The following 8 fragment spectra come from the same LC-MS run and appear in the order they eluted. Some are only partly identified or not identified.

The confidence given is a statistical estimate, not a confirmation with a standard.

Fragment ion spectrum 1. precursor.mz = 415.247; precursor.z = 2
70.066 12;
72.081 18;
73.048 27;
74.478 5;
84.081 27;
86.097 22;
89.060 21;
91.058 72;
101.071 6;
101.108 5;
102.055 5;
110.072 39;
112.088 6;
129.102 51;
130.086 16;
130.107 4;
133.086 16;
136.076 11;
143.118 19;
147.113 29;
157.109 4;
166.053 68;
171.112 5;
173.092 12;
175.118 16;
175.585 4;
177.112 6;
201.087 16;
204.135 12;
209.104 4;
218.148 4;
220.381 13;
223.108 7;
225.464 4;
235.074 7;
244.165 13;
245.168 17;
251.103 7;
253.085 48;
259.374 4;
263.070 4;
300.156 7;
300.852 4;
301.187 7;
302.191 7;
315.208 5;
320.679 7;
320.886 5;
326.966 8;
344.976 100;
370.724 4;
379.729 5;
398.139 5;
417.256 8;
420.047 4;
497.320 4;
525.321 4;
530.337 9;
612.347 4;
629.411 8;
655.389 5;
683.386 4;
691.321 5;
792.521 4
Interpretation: AEVIKNR
ID confidence: 0.75
Other possibilities: AEVLKNR (0.10)
I/L variants: identical fragment masses.
Fragment matches (best match):
70.066 12 (?);
72.081 18 (immonium V);
73.048 27 (?);
74.478 5 (?);
84.081 27 (immonium K-NH3);
86.097 22 (immonium L/I);
89.060 21 (?);
91.058 72 (?);
101.071 6 (?);
101.108 5 (immonium K);
102.055 5 (immonium E);
110.072 39 (?);
112.088 6 (immonium R-NH3);
129.102 51 (?);
130.086 16 (?);
130.107 4 (?);
133.086 16 (?);
136.076 11 (?);
143.118 19 (?);
147.113 29 (?);
157.109 4 (y1-H2O);
166.053 68 (?);
171.112 5 (?);
173.092 12 (a2);
175.118 16 (y1);
175.585 4 (?);
177.112 6 (?);
201.087 16 (b2);
204.135 12 (?);
209.104 4 (?);
218.148 4 (?);
220.381 13 (?);
223.108 7 (?);
225.464 4 (?);
235.074 7 (?);
244.165 13 (?);
245.168 17 (?);
251.103 7 (?);
253.085 48 (?);
259.374 4 (?);
263.070 4 (?);
300.156 7 (b3);
300.852 4 (?);
301.187 7 (?);
302.191 7 (?);
315.208 5 (y5++);
320.679 7 (?);
320.886 5 (?);
326.966 8 (?);
344.976 100 (?);
370.724 4 (y6-H2O++);
379.729 5 (y6++);
398.139 5 (?);
417.256 8 (y3);
420.047 4 (?);
497.320 4 (?);
525.321 4 (?);
530.337 9 (y4);
612.347 4 (?);
629.411 8 (y5);
655.389 5 (?);
683.386 4 (?);
691.321 5 (?);
792.521 4 (?)

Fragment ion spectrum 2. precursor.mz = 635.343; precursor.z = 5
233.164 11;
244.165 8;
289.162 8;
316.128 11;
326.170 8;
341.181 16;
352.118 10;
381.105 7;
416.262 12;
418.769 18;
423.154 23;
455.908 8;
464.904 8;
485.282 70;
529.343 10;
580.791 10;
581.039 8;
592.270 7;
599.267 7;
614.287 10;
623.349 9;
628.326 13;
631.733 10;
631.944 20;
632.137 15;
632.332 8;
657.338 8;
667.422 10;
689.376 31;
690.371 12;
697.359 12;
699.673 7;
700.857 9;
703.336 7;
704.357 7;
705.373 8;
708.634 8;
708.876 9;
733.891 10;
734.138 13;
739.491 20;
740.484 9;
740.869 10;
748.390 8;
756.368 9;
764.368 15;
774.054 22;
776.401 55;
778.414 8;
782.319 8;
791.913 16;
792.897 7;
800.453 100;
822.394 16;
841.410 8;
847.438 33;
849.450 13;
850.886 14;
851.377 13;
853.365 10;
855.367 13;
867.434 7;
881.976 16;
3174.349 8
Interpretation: QLTANTGHTIHVHYPGNRQPNPPLILQR
ID confidence: 0.60
Other possibilities: another sequence or form (0.40)
Fragment matches:
233.164 11 (?);
244.165 8 (?);
289.162 8 (?);
316.128 11 (?);
326.170 8 (b3-NH3);
341.181 16 (?);
352.118 10 (?);
381.105 7 (?);
416.262 12 (y3);
418.769 18 (y7++);
423.154 23 (?);
455.908 8 (?);
464.904 8 (?);
485.282 70 (?);
529.343 10 (y4);
580.791 10 (?);
581.039 8 (?);
592.270 7 (?);
599.267 7 (?);
614.287 10 (?);
623.349 9 (?);
628.326 13 (b12-H2O++);
631.733 10 (precursor-H2O^5);
631.944 20 (precursor-NH3^5);
632.137 15 (?);
632.332 8 (?);
657.338 8 (?);
667.422 10 (?);
689.376 31 (?);
690.371 12 (?);
697.359 12 (b13-NH3++);
699.673 7 (?);
700.857 9 (?);
703.336 7 (?);
704.357 7 (?);
705.373 8 (?);
708.634 8 (?);
708.876 9 (?);
733.891 10 (?);
734.138 13 (?);
739.491 20 (y6);
740.484 9 (?);
740.869 10 (?);
748.390 8 (?);
756.368 9 (?);
764.368 15 (?);
774.054 22 (?);
776.401 55 (?);
778.414 8 (?);
782.319 8 (?);
791.913 16 (?);
792.897 7 (?);
800.453 100 (y14++);
822.394 16 (?);
841.410 8 (?);
847.438 33 (?);
849.450 13 (?);
850.886 14 (?);
851.377 13 (?);
853.365 10 (?);
855.367 13 (?);
867.434 7 (?);
881.976 16 (y15++);
3174.349 8 (?)

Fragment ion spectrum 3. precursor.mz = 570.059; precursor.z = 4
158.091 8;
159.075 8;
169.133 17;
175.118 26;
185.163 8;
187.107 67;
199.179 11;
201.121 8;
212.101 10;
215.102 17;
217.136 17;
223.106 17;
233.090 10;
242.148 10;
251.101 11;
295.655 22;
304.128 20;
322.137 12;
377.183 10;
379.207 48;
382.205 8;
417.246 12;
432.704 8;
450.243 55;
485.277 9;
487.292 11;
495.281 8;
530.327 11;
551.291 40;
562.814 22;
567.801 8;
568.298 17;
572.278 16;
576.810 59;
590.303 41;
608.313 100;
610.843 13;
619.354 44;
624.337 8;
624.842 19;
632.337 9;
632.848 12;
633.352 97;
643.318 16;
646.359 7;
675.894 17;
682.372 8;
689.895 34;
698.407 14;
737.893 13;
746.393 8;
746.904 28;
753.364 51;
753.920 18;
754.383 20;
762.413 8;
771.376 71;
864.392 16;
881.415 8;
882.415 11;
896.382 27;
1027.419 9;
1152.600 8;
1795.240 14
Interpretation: YSALHAKPNGLILQYGTAGFR
ID confidence: 0.99
Other possibilities: none found
Backbone bonds with an ion: 13 of 20; From protein: Phosphoacetylglucosamine mutase (PGM3, O95394); Location: 9-29
Fragment matches:
158.091 8 (y1-NH3);
159.075 8 (int SA);
169.133 17 (?);
175.118 26 (y1);
185.163 8 (?);
187.107 67 (?);
199.179 11 (?);
201.121 8 (?);
212.101 10 (int PN);
215.102 17 (?);
217.136 17 (?);
223.106 17 (a2);
233.090 10 (b2-H2O);
242.148 10 (int LQ);
251.101 11 (b2);
295.655 22 (y6-H2O++);
304.128 20 (b3-H2O);
322.137 12 (b3);
377.183 10 (y7-H2O++);
379.207 48 (y3);
382.205 8 (int PNGL);
417.246 12 (?);
432.704 8 (?);
450.243 55 (y4);
485.277 9 (?);
487.292 11 (?);
495.281 8 (?);
530.327 11 (?);
551.291 40 (y5);
562.814 22 (?);
567.801 8 (b11-H2O++);
568.298 17 (b11-NH3++);
572.278 16 (b5);
576.810 59 (b11++);
590.303 41 (y6-H2O);
608.313 100 (y6);
610.843 13 (y11-H2O++);
619.354 44 (?);
624.337 8 (?);
624.842 19 (b12-NH3++);
632.337 9 (?);
632.848 12 (?);
633.352 97 (b12++);
643.318 16 (b6);
646.359 7 (?);
675.894 17 (?);
682.372 8 (?);
689.895 34 (b13++);
698.407 14 (?);
737.893 13 (?);
746.393 8 (?);
746.904 28 (?);
753.364 51 (y7-H2O);
753.920 18 (b14++);
754.383 20 (b7-NH3);
762.413 8 (?);
771.376 71 (y7);
864.392 16 (?);
881.415 8 (y8-H2O);
882.415 11 (y8-NH3);
896.382 27 (?);
1027.419 9 (?);
1152.600 8 (b11);
1795.240 14 (?)

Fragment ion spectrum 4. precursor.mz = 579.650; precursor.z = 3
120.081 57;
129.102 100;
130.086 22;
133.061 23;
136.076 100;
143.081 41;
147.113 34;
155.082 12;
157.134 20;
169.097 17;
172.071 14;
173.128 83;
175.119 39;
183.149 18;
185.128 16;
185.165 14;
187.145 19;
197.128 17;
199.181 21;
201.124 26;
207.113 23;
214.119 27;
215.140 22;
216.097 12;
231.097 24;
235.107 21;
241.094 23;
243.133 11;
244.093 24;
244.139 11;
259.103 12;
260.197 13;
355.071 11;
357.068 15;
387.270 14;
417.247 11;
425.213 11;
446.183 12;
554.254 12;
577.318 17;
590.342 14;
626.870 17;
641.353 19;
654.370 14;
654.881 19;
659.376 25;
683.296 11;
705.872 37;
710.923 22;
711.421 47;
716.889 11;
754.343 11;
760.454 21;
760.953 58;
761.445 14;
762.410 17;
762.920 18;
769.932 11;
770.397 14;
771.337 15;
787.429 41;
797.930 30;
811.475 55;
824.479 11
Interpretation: DQQLVYSAGVYRLPK
ID confidence: 0.60
Other possibilities: another sequence or form (0.40)
Fragment matches:
120.081 57 (?);
129.102 100 (y1-H2O);
130.086 22 (y1-NH3);
133.061 23 (?);
136.076 100 (immonium Y);
143.081 41 (?);
147.113 34 (y1);
155.082 12 (?);
157.134 20 (?);
169.097 17 (?);
172.071 14 (?);
173.128 83 (?);
175.119 39 (?);
183.149 18 (?);
185.128 16 (?);
185.165 14 (?);
187.145 19 (?);
197.128 17 (?);
199.181 21 (?);
201.124 26 (?);
207.113 23 (?);
214.119 27 (?);
215.140 22 (?);
216.097 12 (a2);
231.097 24 (?);
235.107 21 (?);
241.094 23 (?);
243.133 11 (?);
244.093 24 (b2);
244.139 11 (?);
259.103 12 (?);
260.197 13 (?);
355.071 11 (?);
357.068 15 (?);
387.270 14 (?);
417.247 11 (?);
425.213 11 (?);
446.183 12 (?);
554.254 12 (?);
577.318 17 (y10++);
590.342 14 (?);
626.870 17 (?);
641.353 19 (?);
654.370 14 (?);
654.881 19 (?);
659.376 25 (y5-NH3);
683.296 11 (?);
705.872 37 (?);
710.923 22 (?);
711.421 47 (?);
716.889 11 (?);
754.343 11 (?);
760.454 21 (?);
760.953 58 (?);
761.445 14 (?);
762.410 17 (?);
762.920 18 (?);
769.932 11 (?);
770.397 14 (?);
771.337 15 (?);
787.429 41 (?);
797.930 30 (?);
811.475 55 (?);
824.479 11 (?)

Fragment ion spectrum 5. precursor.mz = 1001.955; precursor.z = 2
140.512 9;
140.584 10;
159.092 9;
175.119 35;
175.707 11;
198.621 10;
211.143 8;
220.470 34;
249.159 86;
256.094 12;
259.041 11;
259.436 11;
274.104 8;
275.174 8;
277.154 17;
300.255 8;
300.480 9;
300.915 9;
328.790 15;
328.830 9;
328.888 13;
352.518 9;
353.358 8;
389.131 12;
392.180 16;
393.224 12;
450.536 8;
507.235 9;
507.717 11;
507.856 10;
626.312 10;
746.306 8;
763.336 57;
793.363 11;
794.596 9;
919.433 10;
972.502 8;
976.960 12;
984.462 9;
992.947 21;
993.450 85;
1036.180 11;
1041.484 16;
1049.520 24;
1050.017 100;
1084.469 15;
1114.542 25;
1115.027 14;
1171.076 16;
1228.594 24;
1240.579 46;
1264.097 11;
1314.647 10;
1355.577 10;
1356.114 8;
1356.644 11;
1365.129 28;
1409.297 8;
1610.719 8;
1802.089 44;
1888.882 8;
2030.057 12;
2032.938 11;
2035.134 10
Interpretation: RAQEYDSSFPNWEFAR
ID confidence: 0.90
Other possibilities: none found
Backbone bonds with an ion: 4 of 15; From protein: Kinesin-like protein KIF2C (KIF2C, Q99661); Location: 219-234
Fragment matches:
140.512 9 (?);
140.584 10 (?);
159.092 9 (immonium W);
175.119 35 (y1);
175.707 11 (?);
198.621 10 (?);
211.143 8 (?);
220.470 34 (?);
249.159 86 (?);
256.094 12 (?);
259.041 11 (?);
259.436 11 (?);
274.104 8 (?);
275.174 8 (?);
277.154 17 (?);
300.255 8 (?);
300.480 9 (?);
300.915 9 (?);
328.790 15 (?);
328.830 9 (?);
328.888 13 (?);
352.518 9 (?);
353.358 8 (?);
389.131 12 (?);
392.180 16 (?);
393.224 12 (y3);
450.536 8 (?);
507.235 9 (?);
507.717 11 (?);
507.856 10 (?);
626.312 10 (?);
746.306 8 (b6-NH3);
763.336 57 (b6);
793.363 11 (?);
794.596 9 (?);
919.433 10 (y7);
972.502 8 (?);
976.960 12 (?);
984.462 9 (?);
992.947 21 (precursor-H2O++);
993.450 85 (precursor-NH3++);
1036.180 11 (?);
1041.484 16 (?);
1049.520 24 (?);
1050.017 100 (?);
1084.469 15 (b9);
1114.542 25 (?);
1115.027 14 (?);
1171.076 16 (?);
1228.594 24 (?);
1240.579 46 (y10);
1264.097 11 (?);
1314.647 10 (?);
1355.577 10 (?);
1356.114 8 (?);
1356.644 11 (?);
1365.129 28 (?);
1409.297 8 (?);
1610.719 8 (?);
1802.089 44 (?);
1888.882 8 (?);
2030.057 12 (?);
2032.938 11 (?);
2035.134 10 (?)

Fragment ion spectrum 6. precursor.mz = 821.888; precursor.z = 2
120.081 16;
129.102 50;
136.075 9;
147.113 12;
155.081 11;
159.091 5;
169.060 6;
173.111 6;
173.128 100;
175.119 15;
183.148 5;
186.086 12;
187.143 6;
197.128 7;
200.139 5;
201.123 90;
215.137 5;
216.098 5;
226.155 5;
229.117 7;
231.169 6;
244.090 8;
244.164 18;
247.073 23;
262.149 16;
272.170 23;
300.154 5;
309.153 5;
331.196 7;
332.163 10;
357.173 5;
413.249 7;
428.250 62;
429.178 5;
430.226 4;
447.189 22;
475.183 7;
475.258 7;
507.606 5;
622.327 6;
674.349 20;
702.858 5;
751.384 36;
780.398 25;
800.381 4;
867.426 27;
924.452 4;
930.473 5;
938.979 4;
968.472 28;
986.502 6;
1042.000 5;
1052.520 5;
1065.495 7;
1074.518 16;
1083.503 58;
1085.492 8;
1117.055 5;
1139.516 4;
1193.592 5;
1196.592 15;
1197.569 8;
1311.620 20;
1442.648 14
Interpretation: TVMDIDTSGTFNVSR
ID confidence: 0.99
Other possibilities: none found
Backbone bonds with an ion: 11 of 14; From protein: Peroxisomal 2,4-dienoyl-CoA reductase [(3E)-enoyl-CoA-producing] (DECR2, Q9NUI1); Location: 132-146
Fragment matches:
120.081 16 (immonium F);
129.102 50 (?);
136.075 9 (?);
147.113 12 (?);
155.081 11 (?);
159.091 5 (?);
169.060 6 (?);
173.111 6 (?);
173.128 100 (a2);
175.119 15 (y1);
183.148 5 (?);
186.086 12 (?);
187.143 6 (?);
197.128 7 (?);
200.139 5 (?);
201.123 90 (b2);
215.137 5 (?);
216.098 5 (?);
226.155 5 (?);
229.117 7 (int DI);
231.169 6 (?);
244.090 8 (?);
244.164 18 (?);
247.073 23 (int MD);
262.149 16 (y2);
272.170 23 (?);
300.154 5 (?);
309.153 5 (?);
331.196 7 (?);
332.163 10 (b3);
357.173 5 (?);
413.249 7 (?);
428.250 62 (?);
429.178 5 (b4-H2O);
430.226 4 (?);
447.189 22 (b4);
475.183 7 (int MDID);
475.258 7 (y4);
507.606 5 (?);
622.327 6 (y5);
674.349 20 (?);
702.858 5 (?);
751.384 36 (?);
780.398 25 (y7);
800.381 4 (?);
867.426 27 (y8);
924.452 4 (?);
930.473 5 (?);
938.979 4 (?);
968.472 28 (y9);
986.502 6 (?);
1042.000 5 (?);
1052.520 5 (?);
1065.495 7 (y10-H2O);
1074.518 16 (?);
1083.503 58 (y10);
1085.492 8 (?);
1117.055 5 (?);
1139.516 4 (?);
1193.592 5 (?);
1196.592 15 (y11);
1197.569 8 (?);
1311.620 20 (y12);
1442.648 14 (y13)

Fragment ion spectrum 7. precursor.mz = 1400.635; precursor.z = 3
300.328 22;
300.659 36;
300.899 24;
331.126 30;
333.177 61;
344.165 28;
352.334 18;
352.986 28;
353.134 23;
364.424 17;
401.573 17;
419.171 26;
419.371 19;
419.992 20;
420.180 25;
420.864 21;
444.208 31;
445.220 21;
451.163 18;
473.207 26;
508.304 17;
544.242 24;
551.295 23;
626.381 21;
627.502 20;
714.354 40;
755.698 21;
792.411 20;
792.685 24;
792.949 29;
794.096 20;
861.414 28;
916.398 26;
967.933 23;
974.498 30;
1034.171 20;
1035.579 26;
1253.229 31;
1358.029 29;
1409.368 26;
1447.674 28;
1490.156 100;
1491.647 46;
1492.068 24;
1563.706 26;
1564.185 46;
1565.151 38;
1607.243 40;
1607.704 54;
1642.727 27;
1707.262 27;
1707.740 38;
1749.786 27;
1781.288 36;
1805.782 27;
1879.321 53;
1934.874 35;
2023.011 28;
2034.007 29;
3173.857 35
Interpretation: LSDQPVM(+15.99)EASFPNVSSFEWVKDEEDEDVLFYTFQR
ID confidence: 0.90
Other possibilities: none found
Backbone bonds with an ion: 12 of 34; From protein: Prolyl endopeptidase-like (PREPL, Q4J6C6); Location: 189-223
Fragment matches:
300.328 22 (?);
300.659 36 (?);
300.899 24 (?);
331.126 30 (?);
333.177 61 (?);
344.165 28 (int PVM(+15.99));
352.334 18 (?);
352.986 28 (?);
353.134 23 (?);
364.424 17 (?);
401.573 17 (?);
419.171 26 (?);
419.371 19 (?);
419.992 20 (?);
420.180 25 (?);
420.864 21 (?);
444.208 31 (b4);
445.220 21 (?);
451.163 18 (?);
473.207 26 (?);
508.304 17 (?);
544.242 24 (int PVM(+15.99)EA);
551.295 23 (y4);
626.381 21 (?);
627.502 20 (?);
714.354 40 (y5);
755.698 21 (?);
792.411 20 (?);
792.685 24 (?);
792.949 29 (?);
794.096 20 (?);
861.414 28 (y6);
916.398 26 (b8);
967.933 23 (?);
974.498 30 (y7);
1034.171 20 (?);
1035.579 26 (?);
1253.229 31 (?);
1358.029 29 (?);
1409.368 26 (?);
1447.674 28 (?);
1490.156 100 (y24++);
1491.647 46 (?);
1492.068 24 (?);
1563.706 26 (y25++);
1564.185 46 (b27++);
1565.151 38 (?);
1607.243 40 (y26++);
1607.704 54 (?);
1642.727 27 (y27++);
1707.262 27 (y28++);
1707.740 38 (?);
1749.786 27 (?);
1781.288 36 (?);
1805.782 27 (y14);
1879.321 53 (?);
1934.874 35 (?);
2023.011 28 (?);
2034.007 29 (?);
3173.857 35 (?)

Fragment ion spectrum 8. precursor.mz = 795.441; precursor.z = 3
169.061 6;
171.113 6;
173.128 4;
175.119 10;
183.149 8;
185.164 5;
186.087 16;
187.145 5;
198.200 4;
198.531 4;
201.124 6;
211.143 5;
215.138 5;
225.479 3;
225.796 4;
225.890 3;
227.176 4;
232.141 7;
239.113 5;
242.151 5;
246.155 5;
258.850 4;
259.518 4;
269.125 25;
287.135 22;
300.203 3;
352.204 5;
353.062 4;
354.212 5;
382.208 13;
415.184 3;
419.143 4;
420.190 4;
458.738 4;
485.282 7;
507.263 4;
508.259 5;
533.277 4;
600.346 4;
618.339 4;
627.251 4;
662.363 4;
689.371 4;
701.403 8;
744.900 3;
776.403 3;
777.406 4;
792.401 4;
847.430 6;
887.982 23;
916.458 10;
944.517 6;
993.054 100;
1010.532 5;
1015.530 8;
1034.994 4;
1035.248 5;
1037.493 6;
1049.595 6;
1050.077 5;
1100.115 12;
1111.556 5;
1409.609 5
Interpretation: GQTLPLGFMVNLLALDGLREAR
ID confidence: 0.90
Other possibilities: none found
Backbone bonds with an ion: 8 of 21; From protein: SAC3 domain-containing protein 1 (SAC3D1, A6NKF1); Location: 316-337
Fragment matches:
169.061 6 (b2-NH3);
171.113 6 (int LG);
173.128 4 (?);
175.119 10 (y1);
183.149 8 (int LP-CO);
185.164 5 (?);
186.087 16 (b2);
187.145 5 (int TL-CO);
198.200 4 (?);
198.531 4 (?);
201.124 6 (?);
211.143 5 (int LP);
215.138 5 (int TL);
225.479 3 (?);
225.796 4 (?);
225.890 3 (?);
227.176 4 (int LL);
232.141 7 (?);
239.113 5 (?);
242.151 5 (?);
246.155 5 (y2);
258.850 4 (?);
259.518 4 (?);
269.125 25 (b3-H2O);
287.135 22 (b3);
300.203 3 (?);
352.204 5 (?);
353.062 4 (?);
354.212 5 (?);
382.208 13 (b4-H2O);
415.184 3 (?);
419.143 4 (?);
420.190 4 (?);
458.738 4 (?);
485.282 7 (?);
507.263 4 (?);
508.259 5 (?);
533.277 4 (?);
600.346 4 (?);
618.339 4 (?);
627.251 4 (?);
662.363 4 (y12-NH3++);
689.371 4 (?);
701.403 8 (y6);
744.900 3 (?);
776.403 3 (?);
777.406 4 (?);
792.401 4 (?);
847.430 6 (?);
887.982 23 (y16++);
916.458 10 (?);
944.517 6 (y17++);
993.054 100 (y18++);
1010.532 5 (?);
1015.530 8 (?);
1034.994 4 (?);
1035.248 5 (?);
1037.493 6 (?);
1049.595 6 (y19++);
1050.077 5 (?);
1100.115 12 (y20++);
1111.556 5 (?);
1409.609 5 (?)

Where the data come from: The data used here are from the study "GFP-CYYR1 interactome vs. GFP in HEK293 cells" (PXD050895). Sample source (organism): Homo sapiens. Sample details: strain: HEK293; material: cell lysate; extract: GFP-Trap affinity pull-down. Digestion was done with trypsin. Acquisition details: instrument Q Exactive HF-X, fragmentation HCD.